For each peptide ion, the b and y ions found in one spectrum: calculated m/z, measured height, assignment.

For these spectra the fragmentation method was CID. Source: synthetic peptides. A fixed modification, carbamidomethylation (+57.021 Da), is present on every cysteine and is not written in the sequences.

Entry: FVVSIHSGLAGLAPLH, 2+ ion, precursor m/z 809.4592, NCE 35
247.144 [5] "b2"
269.161 [3] "y2"
346.213 [4] "b3"
366.214 [66] "y3"
414.224 [2] "b8++"
433.245 [4] "b4"
437.251 [29] "y4"
536.799 [8] "y11++"
546.329 [3] "b5"
550.335 [4] "y5"
591.338 [2] "b12++"
593.341 [4] "y12++"
607.356 [38] "y6"
626.856 [2] "b13++"
636.857 [14] "y13++"
675.382 [5] "b14++"
678.393 [27] "y7"
683.388 [23] "b6"
686.391 [39] "y14++"
731.924 [1] "b15++"
735.925 [4] "y15++"
770.420 [16] "b7"
791.477 [11] "y8"
827.441 [4] "b8"
848.499 [29] "y9"
935.531 [52] "y10"
940.525 [18] "b9"
1011.562 [28] "b10"
1068.584 [10] "b11"
1072.590 [89] "y11"
1181.668 [39] "b12"
1185.674 [8] "y12"
1252.705 [100] "b13"
1272.706 [14] "y13"
1349.758 [1] "b14"
1371.774 [5] "y14"
1462.842 [24] "b15"

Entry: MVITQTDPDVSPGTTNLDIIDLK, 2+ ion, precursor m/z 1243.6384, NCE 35
375.224 [3] "y3"
445.248 [2] "b4"
488.308 [4] "y4"
573.307 [6] "b5"
601.392 [5] "y5"
601.835 [1] "y11++"
674.354 [3] "b6"
716.419 [8] "y6"
743.412 [2] "y14++"
789.381 [18] "b7"
829.503 [4] "y7"
849.451 [4] "y16++"
886.434 [1] "b8"
906.965 [2] "y17++"
943.546 [7] "y8"
957.489 [4] "y18++"
1001.461 [5] "b9"
1021.518 [2] "y19++"
1044.594 [9] "y9"
1072.042 [15] "y20++"
1100.529 [35] "b10"
1128.584 [7] "y21++"
1145.641 [4] "y10"
1187.561 [37] "b11"
1202.663 [8] "y11"
1299.715 [100] "y12"
1386.747 [79] "y13"
1442.683 [3] "b14"
1485.816 [9] "y14"
1543.731 [4] "b15"
1600.843 [3] "y15"
1657.774 [1] "b16"
1697.896 [54] "y16"
1770.858 [4] "b17"
1812.923 [9] "y17"
1885.885 [2] "b18"
1913.970 [7] "y18"
1998.969 [3] "b19"

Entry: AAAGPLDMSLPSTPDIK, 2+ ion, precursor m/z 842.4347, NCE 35
260.197 [3] "y2"
472.277 [21] "y4"
481.277 [2] "b6"
573.324 [3] "y5"
596.304 [3] "b7"
660.356 [3] "y6"
707.368 [15] "y13++"
727.344 [7] "b8"
735.879 [15] "y14++"
757.409 [100] "y7"
771.398 [16] "y15++"
806.916 [1] "y16++"
814.376 [6] "b9"
870.493 [13] "y8"
927.460 [28] "b10"
957.525 [22] "y9"
1024.513 [1] "b11"
1088.566 [14] "y10"
1111.545 [2] "b12"
1203.593 [10] "y11"
1212.593 [10] "b13"
1413.729 [4] "y13"
1424.673 [2] "b15"
1537.757 [2] "b16"

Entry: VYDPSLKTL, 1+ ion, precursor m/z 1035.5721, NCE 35
361.245 [5] "y3"
378.166 [2] "b3"
474.329 [4] "y4"
562.251 [2] "b5"
658.413 [100] "y6"
675.335 [50] "b6"
773.440 [9] "y7"
803.430 [18] "b7"
904.477 [42] "b8"
936.504 [1] "y8"

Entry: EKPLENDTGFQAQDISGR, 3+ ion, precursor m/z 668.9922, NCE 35
232.140 [7] "y2"
258.145 [2] "b2"
319.172 [33] "y3"
338.175 [7] "y6++"
373.693 [5] "y7++"
432.257 [39] "y4"
437.723 [13] "y8++"
464.225 [1] "b8++"
468.282 [9] "b4"
511.257 [10] "y9++"
539.767 [8] "y10++"
547.283 [75] "y5"
566.269 [10] "b10++"
590.291 [12] "y11++"
597.324 [7] "b5"
630.299 [43] "b11++"
647.805 [8] "y12++"
675.342 [32] "y6"
704.826 [9] "y13++"
711.367 [8] "b6"
729.847 [22] "b13++"
746.379 [96] "y7"
769.348 [9] "y14++"
787.360 [29] "b14++"
825.890 [1] "y15++"
826.394 [11] "b7"
843.902 [22] "b15++"
874.438 [100] "y8"
887.418 [13] "b16++"
915.929 [3] "b17++"
927.442 [5] "b8"
984.463 [9] "b9"
1021.506 [2] "y9"
1078.528 [5] "y10"
1131.532 [17] "b10"
1259.590 [6] "b11"
1330.627 [5] "b12"

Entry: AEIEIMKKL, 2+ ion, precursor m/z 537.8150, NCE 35
201.087 [30] "b2"
260.197 [30] "y2"
314.171 [11] "b3"
381.233 [7] "y6++"
388.292 [19] "y3"
408.220 [11] "b7++"
437.775 [100] "y7++"
443.214 [22] "b4"
472.268 [30] "b8++"
502.296 [19] "y8++"
519.332 [74] "y4"
556.298 [15] "b5"
632.416 [33] "y5"
687.338 [15] "b6"
761.459 [41] "y6"
815.433 [4] "b7"
874.543 [26] "y7"
943.528 [11] "b8"

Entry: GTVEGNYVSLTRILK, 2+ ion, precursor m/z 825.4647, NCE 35
258.145 [4] "b3"
260.197 [6] "y2"
373.281 [6] "y3"
387.187 [6] "b4"
415.777 [4] "y7++"
444.209 [4] "b5"
465.311 [4] "y8++"
529.382 [22] "y4"
546.842 [4] "y9++"
558.252 [6] "b6"
603.864 [16] "y10++"
630.430 [65] "y5"
632.375 [95] "y11++"
639.328 [10] "b12++"
695.870 [12] "b13++"
696.896 [43] "y12++"
721.315 [13] "b7"
743.514 [51] "y6"
746.430 [57] "y13++"
752.412 [25] "b14++"
796.954 [13] "y14++"
830.546 [76] "y7"
907.416 [4] "b9"
929.614 [100] "y8"
1020.500 [7] "b10"
1092.678 [48] "y9"
1121.547 [2] "b11"
1206.720 [23] "y10"
1263.742 [63] "y11"
1277.648 [24] "b12"
1390.733 [46] "b13"
1392.785 [24] "y12"
1491.853 [4] "y13"
1503.817 [61] "b14"